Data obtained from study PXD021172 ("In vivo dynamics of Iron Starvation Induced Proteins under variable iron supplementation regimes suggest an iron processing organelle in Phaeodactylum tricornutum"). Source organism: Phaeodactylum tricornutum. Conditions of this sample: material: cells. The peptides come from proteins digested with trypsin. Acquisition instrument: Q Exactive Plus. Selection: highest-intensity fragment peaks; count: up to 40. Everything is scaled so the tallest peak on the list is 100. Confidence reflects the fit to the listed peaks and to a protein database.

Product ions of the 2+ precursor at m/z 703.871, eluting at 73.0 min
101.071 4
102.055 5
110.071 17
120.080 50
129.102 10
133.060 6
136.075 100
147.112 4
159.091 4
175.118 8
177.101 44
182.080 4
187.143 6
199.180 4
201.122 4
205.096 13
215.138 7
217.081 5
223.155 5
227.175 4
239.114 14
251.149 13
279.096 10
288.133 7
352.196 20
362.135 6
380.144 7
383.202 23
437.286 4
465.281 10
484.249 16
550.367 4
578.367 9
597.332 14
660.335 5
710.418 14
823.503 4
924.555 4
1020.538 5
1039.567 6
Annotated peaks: 133.060 = y1 +N | 383.202 = y3 +HL | 484.249 = y4 +T | 597.332 = y5 +L | 710.418 = y6 +L | 823.503 = y7 +L | 924.555 = y8 +T | 1039.567 = y9 +D | 205.096 = b2 +GF | 177.101 = a2 | 187.143 = internal TL-28 | 199.180 = internal LL-28 | 215.138 = internal TL | 217.081 = internal DT | 223.155 = internal HL-28 | 227.175 = internal LL | 239.114 = internal TH | 251.149 = internal HL | 279.096 = internal YD | 352.196 = internal LTH | 362.135 = internal YDT-18 | 380.144 = internal YDT | 465.281 = internal LLTH | 110.071 = Imm-H | 120.080 = Imm-F | 136.075 = Imm-Y
Candidate: GFYDTLLLTHLN
P(correct): 0.99
Modified residues: none; Formula: C66H99N15O19; Share of listed intensity explained: 85%; Bond coverage: 9 of 11; From protein: Ribulose bisphosphate carboxylase large chain (rbcL, Q9TK52)